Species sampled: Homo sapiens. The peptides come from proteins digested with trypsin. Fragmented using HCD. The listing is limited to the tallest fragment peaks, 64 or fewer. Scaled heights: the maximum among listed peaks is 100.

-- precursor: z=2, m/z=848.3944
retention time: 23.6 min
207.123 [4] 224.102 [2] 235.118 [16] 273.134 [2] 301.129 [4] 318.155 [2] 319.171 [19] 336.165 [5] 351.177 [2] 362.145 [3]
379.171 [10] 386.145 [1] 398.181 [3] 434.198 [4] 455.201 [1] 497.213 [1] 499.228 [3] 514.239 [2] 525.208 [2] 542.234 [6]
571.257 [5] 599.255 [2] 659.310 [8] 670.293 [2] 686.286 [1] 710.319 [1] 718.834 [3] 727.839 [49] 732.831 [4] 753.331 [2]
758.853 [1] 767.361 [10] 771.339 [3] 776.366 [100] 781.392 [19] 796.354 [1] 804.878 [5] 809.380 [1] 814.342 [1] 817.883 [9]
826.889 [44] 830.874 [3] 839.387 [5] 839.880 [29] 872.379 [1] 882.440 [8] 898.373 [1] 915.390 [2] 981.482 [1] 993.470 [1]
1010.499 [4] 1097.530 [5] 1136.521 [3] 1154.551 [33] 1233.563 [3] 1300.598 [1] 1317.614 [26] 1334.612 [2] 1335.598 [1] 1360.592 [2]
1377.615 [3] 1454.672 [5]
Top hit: [+43.0058]-TPHYGSQTPLHDGSR 99%
Modifications: carbamylation on the N-terminus
Chemical formula: C71H106N24O25
Calculated mass: 1694.7761 Da
Precursor error: -1.1 ppm
Backbone bonds with an ion: 11 of 14
Organism: Homo sapiens
Order not fixed by the main ion series: P9-L10, G13-R15
Peak assignments:
internal PH-CO 207.123
b2-H2O 224.102
internal PH 235.118
internal HY-CO 273.134
internal HY 301.129
y3 319.171
a3 351.177
b3 379.171
internal PHY 398.181
y4 434.198
internal PHYG 455.201
a4 514.239
b4 542.234
y5 571.257
b5 599.255
y12^2 659.310
internal PHYGSQ 670.293
b6 686.286
y13-H2O^2 718.834
y13^2 727.839
y14-H2O^2 767.361
y14^2 776.366
y7 781.392
b7 814.342
precursor-H2O^2 839.387
precursor-NH3^2 839.880
y8 882.440
b8-NH3 898.373
b8 915.390
y9-NH3 993.470
y9 1010.499
y10 1097.530
y11 1154.551
y12-NH3 1300.598
y12 1317.614
b12-NH3 1360.592
b12 1377.615
y13 1454.672